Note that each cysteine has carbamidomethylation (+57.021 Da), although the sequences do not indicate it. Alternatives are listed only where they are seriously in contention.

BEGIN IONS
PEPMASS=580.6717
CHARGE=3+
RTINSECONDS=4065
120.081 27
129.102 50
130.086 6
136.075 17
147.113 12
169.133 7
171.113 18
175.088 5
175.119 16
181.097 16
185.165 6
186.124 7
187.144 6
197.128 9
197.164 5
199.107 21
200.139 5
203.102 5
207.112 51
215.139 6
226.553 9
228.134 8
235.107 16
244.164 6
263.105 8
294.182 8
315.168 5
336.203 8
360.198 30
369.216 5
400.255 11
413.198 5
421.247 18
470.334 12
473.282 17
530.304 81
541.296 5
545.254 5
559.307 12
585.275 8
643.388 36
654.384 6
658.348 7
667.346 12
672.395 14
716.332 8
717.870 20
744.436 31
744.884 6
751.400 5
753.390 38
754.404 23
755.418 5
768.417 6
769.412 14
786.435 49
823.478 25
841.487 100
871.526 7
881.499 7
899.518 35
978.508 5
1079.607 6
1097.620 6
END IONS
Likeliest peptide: KITESINIPTIGIGAGR 0.99
Elemental formula: C76H134N22O24
Monoisotopic mass: 1738.9941 Da
Precursor error: -0.5 ppm
Intensity explained: 58%
Protein match: 3-methyl-2-oxobutanoate hydroxymethyltransferase (panB, H9UEL1)
Position in protein: 190-206
Protein's organism: Fervidobacterium pennivorans
Labelled peaks: 841.487 = y9 | 530.304 = y6 | 786.435 = b7 | 643.388 = y7 | 899.518 = b8 | 744.436 = y8 | 360.198 = y4 | 823.478 = y9-18 | 199.107 = int. PT | 171.113 = int. IG | 421.247 = y9^2+ | 473.282 = y5 | 175.119 = y1 | 181.097 = int. PT-18 | 672.395 = b6 | 769.412 = b7-17 | 559.307 = b5 | 197.128 = int. IT-18 | 228.134 = int. IN | 871.526 = a8 | 768.417 = b7-18 | 1079.607 = b10-18 | 215.139 = int. IT | 1097.620 = b10 | 654.384 = b6-18 | 187.144 = int. IT-28 | 315.168 = int. SIN | 541.296 = b5-18 | 200.139 = int. IN-28

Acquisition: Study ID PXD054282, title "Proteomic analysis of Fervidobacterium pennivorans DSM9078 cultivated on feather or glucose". The sample was sourced from Fervidobacterium pennivorans DSM 9078. Peptides were generated by digestion with trypsin. Measured on Orbitrap Exploris 480.